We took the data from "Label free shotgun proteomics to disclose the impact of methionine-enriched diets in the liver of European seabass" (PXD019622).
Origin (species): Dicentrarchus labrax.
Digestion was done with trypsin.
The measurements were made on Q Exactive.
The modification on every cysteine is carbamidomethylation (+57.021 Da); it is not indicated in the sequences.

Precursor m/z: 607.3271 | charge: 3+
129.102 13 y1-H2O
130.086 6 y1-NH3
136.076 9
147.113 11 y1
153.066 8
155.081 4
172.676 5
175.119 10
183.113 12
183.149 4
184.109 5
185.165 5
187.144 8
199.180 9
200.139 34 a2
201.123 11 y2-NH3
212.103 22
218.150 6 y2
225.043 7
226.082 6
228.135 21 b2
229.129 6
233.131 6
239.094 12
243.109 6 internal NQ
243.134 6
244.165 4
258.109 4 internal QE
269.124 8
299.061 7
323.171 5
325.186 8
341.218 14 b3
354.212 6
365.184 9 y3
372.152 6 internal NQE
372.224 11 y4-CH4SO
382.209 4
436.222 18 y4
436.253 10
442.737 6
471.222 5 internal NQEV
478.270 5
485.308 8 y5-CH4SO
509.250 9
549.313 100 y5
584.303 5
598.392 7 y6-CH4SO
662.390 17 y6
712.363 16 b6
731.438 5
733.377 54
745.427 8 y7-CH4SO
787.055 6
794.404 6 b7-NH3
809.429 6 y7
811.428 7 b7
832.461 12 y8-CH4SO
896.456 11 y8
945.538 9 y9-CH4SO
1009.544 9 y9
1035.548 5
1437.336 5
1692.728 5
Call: NLINQEVLSM(ox)LLAM(ox)AK
Assignment confidence: confident
Mods: oxidation on M10 and oxidation on M14 | Elemental formula: C78H138N20O25S2 | Monoisotopic mass: 1818.9583 Da | Precursor error: +0.6 ppm | Matched intensity: 56% | Bonds covered: 12 of 15 | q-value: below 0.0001 | Precursor neutral mass: 1818.959 Da | Residues whose order the peaks leave open: N1-L2, N4-E6